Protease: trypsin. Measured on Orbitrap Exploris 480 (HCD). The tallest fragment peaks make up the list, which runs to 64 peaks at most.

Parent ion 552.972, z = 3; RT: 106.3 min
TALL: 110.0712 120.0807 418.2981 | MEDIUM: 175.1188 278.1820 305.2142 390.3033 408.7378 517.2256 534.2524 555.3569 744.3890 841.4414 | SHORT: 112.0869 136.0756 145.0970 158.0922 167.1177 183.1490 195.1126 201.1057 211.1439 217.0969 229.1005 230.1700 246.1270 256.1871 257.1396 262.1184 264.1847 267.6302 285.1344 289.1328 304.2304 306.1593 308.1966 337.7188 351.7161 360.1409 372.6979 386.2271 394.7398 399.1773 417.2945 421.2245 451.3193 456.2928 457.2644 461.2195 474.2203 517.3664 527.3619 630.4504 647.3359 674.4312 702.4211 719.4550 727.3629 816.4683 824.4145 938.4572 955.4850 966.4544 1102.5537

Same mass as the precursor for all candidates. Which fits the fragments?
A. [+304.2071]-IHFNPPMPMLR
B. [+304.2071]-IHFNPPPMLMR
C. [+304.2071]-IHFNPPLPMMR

C fits best.

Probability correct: 99%
Ions assigned: imm(H) at 110.07, b1 at 418.30, imm(F) at 120.08, y7 at 841.44, y6 at 744.39, b2 at 555.36, b2++ at 278.18, y4 at 534.25, a1 at 390.30, whole tag at 305.21, y1 at 175.12, b4++ at 408.74, y4-NH3 at 517.23, internal-PL-CO at 183.15, a2 at 527.36, y5 at 647.34, y7-NH3 at 824.41, y8 at 955.49, internal-PM at 229.10, internal-PPL at 308.20, b3++ at 351.72, y2-NH3 at 289.13, internal-PL at 211.14, y7++ at 421.22, internal-PM-CO at 201.11, b4 at 816.47, b5++ at 457.26, internal-HFN at 399.18, internal-PP at 195.11, y9 at 1102.55, y1-NH3 at 158.09, internal-FN at 262.12, b3 at 702.42, internal-HF at 285.13, internal-PMM at 360.14, internal-HF-CO at 257.14, y6-NH3 at 727.36, y4++ at 267.63, a3 at 674.43, imm(R-NH3) at 112.09, y6++ at 372.70, y2 at 306.16, y8-NH3 at 938.46, internal-PP-CO at 167.12